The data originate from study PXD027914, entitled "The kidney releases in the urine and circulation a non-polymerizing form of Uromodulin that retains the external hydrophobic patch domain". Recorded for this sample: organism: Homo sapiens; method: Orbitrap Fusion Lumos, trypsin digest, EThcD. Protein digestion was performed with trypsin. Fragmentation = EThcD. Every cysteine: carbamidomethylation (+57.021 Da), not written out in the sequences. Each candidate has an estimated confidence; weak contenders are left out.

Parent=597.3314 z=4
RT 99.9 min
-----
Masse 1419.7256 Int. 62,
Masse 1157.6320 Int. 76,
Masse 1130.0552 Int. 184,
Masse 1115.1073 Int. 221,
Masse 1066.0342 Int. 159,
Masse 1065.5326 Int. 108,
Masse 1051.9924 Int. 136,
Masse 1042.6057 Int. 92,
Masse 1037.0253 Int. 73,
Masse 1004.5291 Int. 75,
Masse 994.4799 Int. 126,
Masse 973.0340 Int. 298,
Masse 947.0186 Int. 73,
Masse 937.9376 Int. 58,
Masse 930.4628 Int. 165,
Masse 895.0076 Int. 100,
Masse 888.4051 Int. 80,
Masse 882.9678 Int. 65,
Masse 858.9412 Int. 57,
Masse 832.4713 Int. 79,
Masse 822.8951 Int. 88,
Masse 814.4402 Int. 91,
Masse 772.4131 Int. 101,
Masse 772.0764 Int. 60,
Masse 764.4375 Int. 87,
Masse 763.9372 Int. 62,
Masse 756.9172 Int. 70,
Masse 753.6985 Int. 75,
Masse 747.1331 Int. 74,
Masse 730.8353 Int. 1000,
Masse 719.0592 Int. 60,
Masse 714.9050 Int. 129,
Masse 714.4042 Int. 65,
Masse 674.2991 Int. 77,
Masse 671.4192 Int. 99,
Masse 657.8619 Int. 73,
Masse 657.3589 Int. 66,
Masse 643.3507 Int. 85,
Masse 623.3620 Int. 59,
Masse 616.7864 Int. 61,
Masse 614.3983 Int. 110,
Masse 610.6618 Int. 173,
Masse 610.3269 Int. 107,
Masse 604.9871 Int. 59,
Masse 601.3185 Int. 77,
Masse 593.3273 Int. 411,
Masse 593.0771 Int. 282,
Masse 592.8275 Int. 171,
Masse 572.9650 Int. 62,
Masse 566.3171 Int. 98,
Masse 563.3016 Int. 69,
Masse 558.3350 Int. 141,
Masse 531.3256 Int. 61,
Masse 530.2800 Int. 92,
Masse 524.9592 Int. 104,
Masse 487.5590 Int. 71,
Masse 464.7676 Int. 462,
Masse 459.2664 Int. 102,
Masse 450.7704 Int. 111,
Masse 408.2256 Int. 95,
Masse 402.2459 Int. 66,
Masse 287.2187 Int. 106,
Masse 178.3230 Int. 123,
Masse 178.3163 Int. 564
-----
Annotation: y4 = 459.2664 | y5 +V = 558.3350 | y6 +L = 671.4192 | b7 2+ = 408.2256 | b8 2+ +L = 464.7676 | b17 3+ = 610.3269 | b18 3+ +V = 643.3507 | b20 3+ +NI = 719.0592 | c7 = 832.4713 | c10 2+ +LDA = 566.3171 | c14 2+ = 756.9172 | c18 2+ = 973.0340 | c21 2+ +NIG = 1115.1073 | prec-H2O 4+ = 592.8275 | prec-NH3 4+ = 593.0771 | prec-NH3 4+ 13C = 593.3273 | b17 3+ 13C = 610.6618
Sequence: HLIDKHALDALGPNGYLVNIGR - 0.90
Modifications: none
Molecular formula: C107H172N32O30
Cleavages seen: 9 of 21
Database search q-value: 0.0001